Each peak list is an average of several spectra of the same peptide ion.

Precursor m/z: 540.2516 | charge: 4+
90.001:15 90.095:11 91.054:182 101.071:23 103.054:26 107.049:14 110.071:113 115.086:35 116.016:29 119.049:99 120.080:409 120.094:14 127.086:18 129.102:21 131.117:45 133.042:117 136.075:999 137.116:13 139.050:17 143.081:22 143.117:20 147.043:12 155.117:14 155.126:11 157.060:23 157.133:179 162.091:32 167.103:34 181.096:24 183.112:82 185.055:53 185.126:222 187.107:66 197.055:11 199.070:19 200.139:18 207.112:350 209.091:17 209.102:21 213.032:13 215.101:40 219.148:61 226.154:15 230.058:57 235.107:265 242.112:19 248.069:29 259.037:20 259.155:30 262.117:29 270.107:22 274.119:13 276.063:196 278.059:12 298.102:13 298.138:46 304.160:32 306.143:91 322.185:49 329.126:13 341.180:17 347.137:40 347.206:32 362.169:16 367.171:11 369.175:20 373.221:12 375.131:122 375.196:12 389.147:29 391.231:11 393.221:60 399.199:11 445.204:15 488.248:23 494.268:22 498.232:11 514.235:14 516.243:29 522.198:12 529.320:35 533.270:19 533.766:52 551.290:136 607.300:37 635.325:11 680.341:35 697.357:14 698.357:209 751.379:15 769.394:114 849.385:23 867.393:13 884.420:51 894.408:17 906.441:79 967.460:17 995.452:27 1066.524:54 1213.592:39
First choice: YAALC[Carbamidomethyl]DVFVM[Carbamidomethyl]DAFGTAHR[Carbamidomethyl]
Probability: 40%
Alternative assignments: YAALC[Carbamidomethyl]DVFVMDAFGTAH[Carbamidomethyl]R[Carbamidomethyl] (15%); other (45%)
Annotation under the best match: imm(H) (110.071) | imm(F) (120.080) | imm(C(cam)) (133.042) | imm(Y) (136.075) | y4+++ (181.096) | a2 (207.112) | b2 (235.107) | b3 (306.143) | int DVF (362.169) | int GTAH (367.171) | int C[Carbamidomethyl]DV (375.131) | int LC[Carbamidomethyl]D (389.147) | int C[Carbamidomethyl]DVF (522.198)

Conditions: Source organism: Escherichia coli. Dissociation method: HCD.